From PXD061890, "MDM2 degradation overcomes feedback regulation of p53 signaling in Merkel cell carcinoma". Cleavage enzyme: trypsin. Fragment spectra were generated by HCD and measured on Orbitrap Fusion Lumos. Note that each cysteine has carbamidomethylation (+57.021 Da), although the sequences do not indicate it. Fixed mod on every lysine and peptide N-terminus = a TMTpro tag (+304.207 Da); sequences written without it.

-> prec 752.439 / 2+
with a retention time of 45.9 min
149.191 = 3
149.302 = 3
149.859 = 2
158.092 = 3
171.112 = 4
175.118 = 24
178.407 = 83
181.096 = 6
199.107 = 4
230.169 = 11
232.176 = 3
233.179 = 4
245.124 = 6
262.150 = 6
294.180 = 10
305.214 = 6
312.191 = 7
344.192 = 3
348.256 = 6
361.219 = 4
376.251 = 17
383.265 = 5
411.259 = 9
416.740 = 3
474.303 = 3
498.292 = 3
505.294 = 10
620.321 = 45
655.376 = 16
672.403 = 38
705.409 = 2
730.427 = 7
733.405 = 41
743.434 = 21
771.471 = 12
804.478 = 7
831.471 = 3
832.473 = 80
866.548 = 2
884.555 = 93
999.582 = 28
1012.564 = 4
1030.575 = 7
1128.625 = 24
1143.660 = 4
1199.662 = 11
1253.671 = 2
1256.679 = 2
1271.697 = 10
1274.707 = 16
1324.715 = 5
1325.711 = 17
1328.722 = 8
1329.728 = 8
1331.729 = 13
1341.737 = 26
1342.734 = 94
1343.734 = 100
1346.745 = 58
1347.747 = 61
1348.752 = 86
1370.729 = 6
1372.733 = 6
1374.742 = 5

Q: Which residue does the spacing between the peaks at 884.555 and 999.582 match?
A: A difference of 115.027 is observed; it matches aspartate (D), residue mass 115.027.

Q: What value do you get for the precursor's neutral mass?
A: Take the m/z, subtract 1.00728, multiply what remains by 2, and you get 1502.863 Da.

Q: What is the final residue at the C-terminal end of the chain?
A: R, arginine.

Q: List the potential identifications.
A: AEDLVPTLVSR
Match confidence: very strong, 99%

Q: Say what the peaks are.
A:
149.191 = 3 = unassigned
149.302 = 3 = unassigned
149.859 = 2 = unassigned
158.092 = 3 = y1-NH3
171.112 = 4 = PT-CO internal
175.118 = 24 = y1
178.407 = 83 = unassigned
181.096 = 6 = PT-H2O internal
199.107 = 4 = PT internal
230.169 = 11 = unassigned
232.176 = 3 = unassigned
233.179 = 4 = unassigned
245.124 = 6 = y2-NH3
262.150 = 6 = y2
294.180 = 10 = PTL-H2O internal
305.214 = 6 = whole tag
312.191 = 7 = PTL internal
344.192 = 3 = y3-NH3
348.256 = 6 = a1
361.219 = 4 = y3
376.251 = 17 = b1
383.265 = 5 = unassigned
411.259 = 9 = LVPT internal
416.740 = 3 = unassigned
474.303 = 3 = y4
498.292 = 3 = PTLVS internal
505.294 = 10 = b2
620.321 = 45 = b3
655.376 = 16 = y6-NH3
672.403 = 38 = y6
705.409 = 2 = a4
730.427 = 7 = unassigned
733.405 = 41 = b4
743.434 = 21 = precursor-H2O^2
771.471 = 12 = y7
804.478 = 7 = a5
831.471 = 3 = unassigned
832.473 = 80 = b5
866.548 = 2 = y8-H2O
884.555 = 93 = y8
999.582 = 28 = y9
1012.564 = 4 = b7-H2O
1030.575 = 7 = b7
1128.625 = 24 = y10
1143.660 = 4 = b8
1199.662 = 11 = unassigned
1253.671 = 2 = unassigned
1256.679 = 2 = unassigned
1271.697 = 10 = unassigned
1274.707 = 16 = unassigned
1324.715 = 5 = unassigned
1325.711 = 17 = unassigned
1328.722 = 8 = unassigned
1329.728 = 8 = unassigned
1331.729 = 13 = unassigned
1341.737 = 26 = unassigned
1342.734 = 94 = unassigned
1343.734 = 100 = unassigned
1346.745 = 58 = unassigned
1347.747 = 61 = unassigned
1348.752 = 86 = unassigned
1370.729 = 6 = unassigned
1372.733 = 6 = unassigned
1374.742 = 5 = unassigned

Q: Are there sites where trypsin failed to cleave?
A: Missed sites: 0.

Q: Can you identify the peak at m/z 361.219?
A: m/z 361.219 represents y3, namely the last 3 residues (VSR), charge 1+.